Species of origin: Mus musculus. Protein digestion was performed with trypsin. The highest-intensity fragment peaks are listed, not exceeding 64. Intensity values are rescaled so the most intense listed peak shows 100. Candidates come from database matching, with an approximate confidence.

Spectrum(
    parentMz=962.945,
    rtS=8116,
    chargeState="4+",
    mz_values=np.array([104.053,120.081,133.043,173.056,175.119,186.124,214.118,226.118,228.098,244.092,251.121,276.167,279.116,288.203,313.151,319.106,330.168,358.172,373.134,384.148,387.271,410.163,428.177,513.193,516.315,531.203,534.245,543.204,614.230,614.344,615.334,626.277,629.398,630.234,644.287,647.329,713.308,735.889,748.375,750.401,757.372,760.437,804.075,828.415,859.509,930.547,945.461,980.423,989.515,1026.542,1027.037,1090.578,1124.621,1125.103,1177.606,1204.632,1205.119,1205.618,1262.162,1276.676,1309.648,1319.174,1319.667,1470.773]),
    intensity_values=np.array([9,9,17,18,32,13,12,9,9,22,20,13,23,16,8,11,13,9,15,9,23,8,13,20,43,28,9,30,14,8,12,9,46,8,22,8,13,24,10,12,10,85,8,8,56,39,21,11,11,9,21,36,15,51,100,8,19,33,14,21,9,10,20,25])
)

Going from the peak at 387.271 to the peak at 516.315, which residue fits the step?
The residue mass of glutamate (E) is 129.043, which matches the gap of 129.044.

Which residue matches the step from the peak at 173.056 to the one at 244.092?
The gap equals 71.036 and corresponds to alanine (A), which has a residue mass of 71.037.

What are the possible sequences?
DGAESAILANC[+57.0215]HFDSVANSPGASDDAVSC[+57.0215]AVMLEVLR (prob. 99%)

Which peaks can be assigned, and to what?
175.119 [y1]; 288.203 [y2]; 387.271 [y3]; 516.315 [y4]; 629.398 [y5]; 760.437 [y6]; 859.509 [y7]; 930.547 [y8]; 1090.578 [y9]; 1177.606 [y10]; 1276.676 [y11]; 945.461 [y18++]; 173.056 [b2]; 244.092 [b3]; 373.134 [b4]; 531.203 [b6]; 644.287 [b7]; 757.372 [b8]; 828.415 [b9]; 980.423 [b19++]; 513.193 [b6-H2O]; 626.277 [b7-H2O]; 226.118 [PGA internal]; 313.151 [SPGA internal]; 319.106 [SC[+57.0215]A internal]; 428.177 [PGASD internal]; 543.204 [PGASDD internal]; 104.053 [imm(M)]; 120.081 [imm(F)]; 133.043 [imm(C(cam))]

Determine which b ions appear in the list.
b2, b3, b4, b6, b7, b8, b9 and b19.

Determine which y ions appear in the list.
y1, y2, y3, y4, y5, y6, y7, y8, y9, y10, y11 and y18.

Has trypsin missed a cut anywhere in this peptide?
Zero missed sites.